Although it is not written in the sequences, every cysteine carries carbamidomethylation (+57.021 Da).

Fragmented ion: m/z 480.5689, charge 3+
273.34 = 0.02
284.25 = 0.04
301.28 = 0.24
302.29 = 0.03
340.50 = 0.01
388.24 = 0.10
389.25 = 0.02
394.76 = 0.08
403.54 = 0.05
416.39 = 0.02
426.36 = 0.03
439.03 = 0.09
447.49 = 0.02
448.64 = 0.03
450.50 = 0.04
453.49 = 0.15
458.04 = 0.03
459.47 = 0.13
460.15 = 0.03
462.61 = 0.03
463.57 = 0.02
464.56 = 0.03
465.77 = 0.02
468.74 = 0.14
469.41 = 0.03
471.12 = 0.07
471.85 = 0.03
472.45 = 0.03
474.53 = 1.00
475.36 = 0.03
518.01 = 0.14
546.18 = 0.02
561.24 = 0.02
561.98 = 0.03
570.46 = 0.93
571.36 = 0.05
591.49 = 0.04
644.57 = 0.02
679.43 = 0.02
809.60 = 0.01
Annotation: none made
Best hit: unidentified

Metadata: The origin of the sample is Homo sapiens. SILAC heavy/light cells mixed, anti-FLAG iChIP, short SDS-PAGE cut into 6 gel pieces, in-gel trypsin digestion; nano-LC C18 reversed phase on LTQ Orbitrap Velos. Recorded for this sample: strain: HCT116; material: cells; treatment: anti-FLAG immunoprecipitation (iChIP of p16INK4A locus). Digested with trypsin. Instrument: LTQ Orbitrap Velos; fragmentation: CID. The fragment scans are low resolution (about ±0.5 m/z).